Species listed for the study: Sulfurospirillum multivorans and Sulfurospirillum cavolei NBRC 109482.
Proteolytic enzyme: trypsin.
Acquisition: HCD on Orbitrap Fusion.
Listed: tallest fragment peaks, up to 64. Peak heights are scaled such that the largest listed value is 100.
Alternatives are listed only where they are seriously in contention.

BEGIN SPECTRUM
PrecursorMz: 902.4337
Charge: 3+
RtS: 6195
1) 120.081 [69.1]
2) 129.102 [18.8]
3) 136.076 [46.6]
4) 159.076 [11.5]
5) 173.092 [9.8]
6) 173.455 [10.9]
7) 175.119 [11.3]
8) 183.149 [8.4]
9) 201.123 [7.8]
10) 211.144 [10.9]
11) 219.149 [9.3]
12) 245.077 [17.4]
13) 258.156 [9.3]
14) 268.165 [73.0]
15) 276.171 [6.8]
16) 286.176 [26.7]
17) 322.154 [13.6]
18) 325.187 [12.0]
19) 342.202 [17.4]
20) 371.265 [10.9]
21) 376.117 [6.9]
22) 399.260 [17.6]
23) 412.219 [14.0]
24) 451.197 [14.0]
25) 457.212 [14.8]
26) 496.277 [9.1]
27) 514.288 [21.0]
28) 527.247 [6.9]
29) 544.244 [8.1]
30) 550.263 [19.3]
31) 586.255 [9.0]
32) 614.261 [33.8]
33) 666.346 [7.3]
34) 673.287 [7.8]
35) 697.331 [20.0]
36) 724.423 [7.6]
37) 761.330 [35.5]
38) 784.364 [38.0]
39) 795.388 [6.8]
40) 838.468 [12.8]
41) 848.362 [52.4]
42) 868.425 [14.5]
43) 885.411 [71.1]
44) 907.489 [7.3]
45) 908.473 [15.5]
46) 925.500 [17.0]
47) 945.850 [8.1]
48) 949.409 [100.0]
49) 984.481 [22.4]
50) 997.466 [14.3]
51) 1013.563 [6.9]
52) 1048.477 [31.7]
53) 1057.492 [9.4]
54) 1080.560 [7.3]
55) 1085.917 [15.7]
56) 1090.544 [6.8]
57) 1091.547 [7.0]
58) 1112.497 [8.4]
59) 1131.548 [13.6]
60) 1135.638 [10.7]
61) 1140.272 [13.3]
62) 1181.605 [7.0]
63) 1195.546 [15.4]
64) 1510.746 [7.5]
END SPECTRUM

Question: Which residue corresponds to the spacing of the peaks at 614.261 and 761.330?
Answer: The distance between the peaks is 147.069, which fits the residue mass of phenylalanine (F), 147.068.

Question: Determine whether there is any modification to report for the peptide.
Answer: Reportable modification: yes; oxidation on M22.

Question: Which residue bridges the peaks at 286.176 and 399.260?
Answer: The interval measures 113.084 and matches leucine or isoleucine (L/I), residue mass 113.084.

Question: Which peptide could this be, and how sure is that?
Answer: ATIIDPLNSPLMDEFVTSFYEM[Oxidation]R
Match confidence: 99%
Competing matches: n/a

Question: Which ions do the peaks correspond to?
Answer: y1+ +R at 175.119, y2+ +M[Oxidation] at 322.154, y3+ +E at 451.197, y4+ +Y at 614.261, y5+ +F at 761.330, y6+ +S at 848.362, y7+ +T at 949.409, y8+ +V at 1048.477, y9+ +F at 1195.546, b2+ +AT at 173.092, b3+ +I at 286.176, b4+ +I at 399.260, b5+ +D at 514.288, b7+ +PL at 724.423, b8+ +N at 838.468, b9+ +S at 925.500, b11+ +PL at 1135.638, b14+ +MDE at 1510.746, y2-CH4SO+ at 258.156, y4-CH4SO+ at 550.263, y5-CH4SO+ at 697.331, y6-CH4SO+ at 784.364, y7-CH4SO+ at 885.411, y8-CH4SO+ at 984.481, y9-CH4SO+ at 1131.548, b3-H2O+ at 268.165, b5-H2O+ at 496.277, b9-H2O+ at 907.489, b9-NH3+ at 908.473, a4+ at 371.265, PL-CO internal at 183.149, VT internal at 201.123, PL internal at 211.144, DE internal at 245.077, PLN internal at 325.187, IID internal at 342.202, MDE internal at 376.117, PLNS internal at 412.219, PLMD internal at 457.212, PLMDE internal at 586.255, immonium F at 120.081, immonium Y at 136.076
Probable co-eluting peptide: FKIPYFTTVAAAAAATTAIEYIQDK/3 at m/z 902.15, with b2+ at 276.171, y5+ at 666.346, y6+ at 795.388, y9+ at 1080.560, y10+ at 1181.605